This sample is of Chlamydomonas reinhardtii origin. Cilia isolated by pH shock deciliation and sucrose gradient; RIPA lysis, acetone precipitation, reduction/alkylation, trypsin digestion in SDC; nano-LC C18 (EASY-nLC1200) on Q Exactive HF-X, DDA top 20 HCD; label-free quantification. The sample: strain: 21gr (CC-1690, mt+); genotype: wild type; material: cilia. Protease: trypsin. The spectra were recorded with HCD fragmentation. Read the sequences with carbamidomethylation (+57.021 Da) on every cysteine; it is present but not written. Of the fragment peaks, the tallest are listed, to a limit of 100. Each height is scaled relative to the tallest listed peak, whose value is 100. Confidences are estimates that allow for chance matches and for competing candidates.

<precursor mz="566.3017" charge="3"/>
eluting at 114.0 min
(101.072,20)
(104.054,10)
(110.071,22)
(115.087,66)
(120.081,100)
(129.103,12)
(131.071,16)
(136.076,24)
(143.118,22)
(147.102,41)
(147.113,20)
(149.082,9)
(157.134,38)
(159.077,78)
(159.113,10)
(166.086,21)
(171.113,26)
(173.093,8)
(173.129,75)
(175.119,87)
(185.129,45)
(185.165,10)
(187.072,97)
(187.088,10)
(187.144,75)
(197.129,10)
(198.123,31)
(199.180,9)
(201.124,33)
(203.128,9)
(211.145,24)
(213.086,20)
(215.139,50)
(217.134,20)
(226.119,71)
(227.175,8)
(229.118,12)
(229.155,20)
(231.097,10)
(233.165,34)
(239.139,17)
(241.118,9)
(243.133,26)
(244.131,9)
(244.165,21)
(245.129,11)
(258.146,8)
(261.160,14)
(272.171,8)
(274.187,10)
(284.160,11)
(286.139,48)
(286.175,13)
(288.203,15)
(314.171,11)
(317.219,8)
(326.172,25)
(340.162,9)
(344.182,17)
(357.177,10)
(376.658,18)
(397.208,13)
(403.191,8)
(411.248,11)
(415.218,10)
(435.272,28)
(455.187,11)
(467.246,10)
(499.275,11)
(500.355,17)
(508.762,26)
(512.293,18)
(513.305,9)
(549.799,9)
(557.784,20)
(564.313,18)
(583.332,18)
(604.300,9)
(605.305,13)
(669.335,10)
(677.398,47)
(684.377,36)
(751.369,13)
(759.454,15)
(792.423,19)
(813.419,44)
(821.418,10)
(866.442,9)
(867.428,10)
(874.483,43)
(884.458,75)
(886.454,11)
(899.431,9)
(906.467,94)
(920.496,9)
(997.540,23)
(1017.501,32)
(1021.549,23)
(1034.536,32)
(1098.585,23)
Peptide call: DAVALETLAETATHVR, 99%
Modified residues: none
Theoretical neutral mass: 1695.8792 Da
Share of listed intensity explained: 24%
Cleavages seen: 11 of 15
Species: Chlamydomonas reinhardtii
Peak identities: {"imm(H)": 110.071, "a2+": 159.077, "y1+": 175.119, "b2+": 187.072, "a3+": 258.146, "y2+": 274.187, "b3+": 286.139, "internal-TLA": 286.175, "internal-ALE": 314.171, "internal-LET-H2O": 326.172, "internal-LET": 344.182, "b4+": 357.177, "y3+": 411.248, "internal-ALET": 415.218, "y9++": 499.275, "y4+": 512.293, "y10++": 549.799, "y5+": 583.332, "y6+": 684.377, "y8-H2O+": 866.442, "y8-NH3+": 867.428, "y9+": 997.540, "y10+": 1098.585}